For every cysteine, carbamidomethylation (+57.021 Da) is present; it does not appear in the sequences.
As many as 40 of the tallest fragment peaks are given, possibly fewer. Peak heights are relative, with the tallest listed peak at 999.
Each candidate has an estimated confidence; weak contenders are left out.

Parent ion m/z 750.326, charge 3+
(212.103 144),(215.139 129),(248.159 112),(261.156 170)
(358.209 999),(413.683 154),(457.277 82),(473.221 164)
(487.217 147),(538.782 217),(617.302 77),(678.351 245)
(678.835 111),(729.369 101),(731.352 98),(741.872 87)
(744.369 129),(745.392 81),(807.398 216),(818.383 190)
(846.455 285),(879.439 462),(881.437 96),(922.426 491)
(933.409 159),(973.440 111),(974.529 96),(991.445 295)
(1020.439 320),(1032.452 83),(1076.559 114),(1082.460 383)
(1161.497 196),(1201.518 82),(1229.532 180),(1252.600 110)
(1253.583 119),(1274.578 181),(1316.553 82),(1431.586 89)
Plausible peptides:
1. [Carbamyl]-ITRYTEDCFSDSNCVPNK [firm]
Modifications: carbamylation on the N-terminus
Chemical formula: C92H141N27O35S2
Theoretical neutral mass: 2247.9525 Da
Protein match: Zinc finger protein 644 (ZNF644, Q9H582)
Location: 300-317
Organism: Homo sapiens
Ions assigned: y2 = 261.156; y3 = 358.209; y4 = 457.277; y5 = 617.302; y6 = 731.352; y7 = 818.383; y8 = 933.409; y9 = 1020.439; b5 = 678.351; b6 = 807.398; b7 = 922.426; b8 = 1082.460; b9 = 1229.532; b10 = 1316.553; b11 = 1431.586; int PN = 212.103

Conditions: Organism: Homo sapiens. Sample conditions: strain: U2OS; treatment: untreated; time: 0 h; extract: His10-SUMO-2 conjugate purification (denaturing). The peptides come from proteins digested with trypsin. Fragmentation used: HCD.